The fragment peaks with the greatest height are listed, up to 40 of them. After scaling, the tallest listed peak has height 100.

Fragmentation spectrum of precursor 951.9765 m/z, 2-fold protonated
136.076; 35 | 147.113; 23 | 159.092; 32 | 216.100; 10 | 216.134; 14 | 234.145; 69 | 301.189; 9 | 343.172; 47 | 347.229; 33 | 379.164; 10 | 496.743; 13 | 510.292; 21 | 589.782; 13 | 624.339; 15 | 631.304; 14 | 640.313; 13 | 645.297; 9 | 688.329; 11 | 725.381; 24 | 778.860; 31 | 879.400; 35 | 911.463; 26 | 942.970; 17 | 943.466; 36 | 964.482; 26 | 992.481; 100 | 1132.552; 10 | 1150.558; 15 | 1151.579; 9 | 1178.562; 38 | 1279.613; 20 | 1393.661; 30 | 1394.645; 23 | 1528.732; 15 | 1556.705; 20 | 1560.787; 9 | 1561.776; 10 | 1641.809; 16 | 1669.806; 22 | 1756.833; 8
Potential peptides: {"RADGSGTSFIWTNYLSK": 0.99}
Modified residues: none
Calculated monoisotopic mass: 1901.9272 Da
Cleavages seen: 10 of 16
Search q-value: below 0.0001
Order not shown by the fragments: R1-D3, G4-T7, S8-F9
Fragment matches: y1 +K (147.113), y2 +S (234.145), y3 +L (347.229), y4 +Y (510.292), y5 +N (624.339), y6 +T (725.381), y7 +W (911.463), y14 (1560.787), b3 +RAD (343.172), b7 (645.297), b9 +SF (879.400), b10 +I (992.481), b10^2+ (496.743), b11 +W (1178.562), b11^2+ (589.782), b12 +T (1279.613), b12^2+ (640.313), b13 +N (1393.661), b14 +Y (1556.705), b14^2+ (778.860), b15 +L (1669.806), b16 +S (1756.833), y2-H2O (216.134), b12-H2O^2+ (631.304), b13-H2O^2+ (688.329), a10 (964.482), a15 (1641.809), precursor-H2O^2+ (942.970), precursor-NH3^2+ (943.466), int(TN) (216.100), int(TNY) (379.164), imm(Y) (136.076), imm(W) (159.092)

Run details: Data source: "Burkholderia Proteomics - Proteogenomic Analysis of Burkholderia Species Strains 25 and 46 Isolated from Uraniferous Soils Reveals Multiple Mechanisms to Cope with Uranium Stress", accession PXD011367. Organism(s): Burkholderia sp. H5.7(2011). Sample conditions: strain: SRS-46; genome: SAMN08567954; material: cells; treatment: untreated (no uranium); dose: 0 µM uranium; time: 1 day; medium: 4 M medium with 0.04% yeast extract. Digestion was done with trypsin. Analysis was carried out on Q Exactive.